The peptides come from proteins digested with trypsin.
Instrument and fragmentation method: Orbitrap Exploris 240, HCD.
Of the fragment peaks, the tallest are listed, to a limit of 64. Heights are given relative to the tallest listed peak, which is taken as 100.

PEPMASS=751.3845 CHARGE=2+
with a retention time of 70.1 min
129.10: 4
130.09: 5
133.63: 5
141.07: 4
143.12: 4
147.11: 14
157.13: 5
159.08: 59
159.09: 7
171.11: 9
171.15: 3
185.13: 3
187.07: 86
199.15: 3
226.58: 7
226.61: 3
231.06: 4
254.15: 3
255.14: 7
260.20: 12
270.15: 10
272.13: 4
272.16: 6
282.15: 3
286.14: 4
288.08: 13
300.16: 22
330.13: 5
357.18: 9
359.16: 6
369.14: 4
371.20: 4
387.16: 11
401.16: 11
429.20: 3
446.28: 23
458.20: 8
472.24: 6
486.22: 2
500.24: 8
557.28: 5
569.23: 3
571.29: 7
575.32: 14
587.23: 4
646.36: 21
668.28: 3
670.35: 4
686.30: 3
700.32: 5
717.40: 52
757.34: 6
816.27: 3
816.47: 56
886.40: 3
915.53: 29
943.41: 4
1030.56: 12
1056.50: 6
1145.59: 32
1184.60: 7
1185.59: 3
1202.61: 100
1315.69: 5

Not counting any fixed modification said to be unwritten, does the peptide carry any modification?
Yes. To report: deamidation on N5.

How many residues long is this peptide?
Peptide length = 14 residues.

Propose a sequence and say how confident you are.
DALGN[Deamidated]DVVAAEWLK 0.99

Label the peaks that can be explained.
y1-H2O = 129.10, y1-NH3 = 130.09, int LG-CO = 143.12, y1 = 147.11, int AL-CO = 157.13, a2 = 159.08, W immonium = 159.09, int LG = 171.11, int VV-CO = 171.15, int AL = 185.13, b2 = 187.07, int VV = 199.15, int N[Deamidated]D = 231.06, y2 = 260.20, int AAE = 272.13, a3 = 272.16, b3-H2O = 282.15, int LGN[Deamidated] = 286.14, int GN[Deamidated]D = 288.08, b3 = 300.16, int N[Deamidated]DV = 330.13, b4 = 357.18, int VAAE = 371.20, int GN[Deamidated]DV = 387.16, int LGN[Deamidated]D = 401.16, int N[Deamidated]DVV = 429.20, y3 = 446.28, int AAEW = 458.20, y4 = 575.32, b6 = 587.23, y5 = 646.36, b7 = 686.30, y6 = 717.40, y7 = 816.47, y8 = 915.53, y9 = 1030.56, b11 = 1056.50, y10 = 1145.59, y11-H2O = 1184.60, y11-NH3 = 1185.59, y11 = 1202.61, y12 = 1315.69